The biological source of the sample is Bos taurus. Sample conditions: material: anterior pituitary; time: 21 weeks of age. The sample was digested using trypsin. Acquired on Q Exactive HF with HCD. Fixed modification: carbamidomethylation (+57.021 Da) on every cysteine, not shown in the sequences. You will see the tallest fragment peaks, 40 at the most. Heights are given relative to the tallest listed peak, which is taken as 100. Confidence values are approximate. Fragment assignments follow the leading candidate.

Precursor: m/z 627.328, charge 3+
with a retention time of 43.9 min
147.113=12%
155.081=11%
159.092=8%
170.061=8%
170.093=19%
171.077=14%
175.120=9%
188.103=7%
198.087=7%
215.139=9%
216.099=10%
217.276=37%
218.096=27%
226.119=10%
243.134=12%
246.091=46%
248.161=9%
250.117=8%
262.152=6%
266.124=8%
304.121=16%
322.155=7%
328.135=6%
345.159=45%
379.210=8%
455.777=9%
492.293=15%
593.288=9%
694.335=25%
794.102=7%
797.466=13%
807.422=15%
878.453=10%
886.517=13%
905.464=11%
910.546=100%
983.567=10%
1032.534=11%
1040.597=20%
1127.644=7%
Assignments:
175.120 → y(1) +R
262.152 → y(2) +S
593.288 → y(5) +TTE
694.335 → y(6) +T
807.422 → y(7) +L
878.453 → y(8) +A
1032.534 → y(10) +GP
266.124 → b(3) +AGH
379.210 → b(4) +I
492.293 → b(5) +I
905.464 → b(9)
226.119 → internal-GPA
Peptide call: AGHIIPMQGPALTTTESR 99%
Elemental formula: C80H134N24O26S; Theoretical neutral mass: 1878.9622 Da; Intensity explained: 22%; Bonds covered: 11 of 17; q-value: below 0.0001; Protein: Lysosomal alpha-glucosidase (GAA, Q9MYM4); Position in protein: 805-822; Measured neutral mass: 1878.962 Da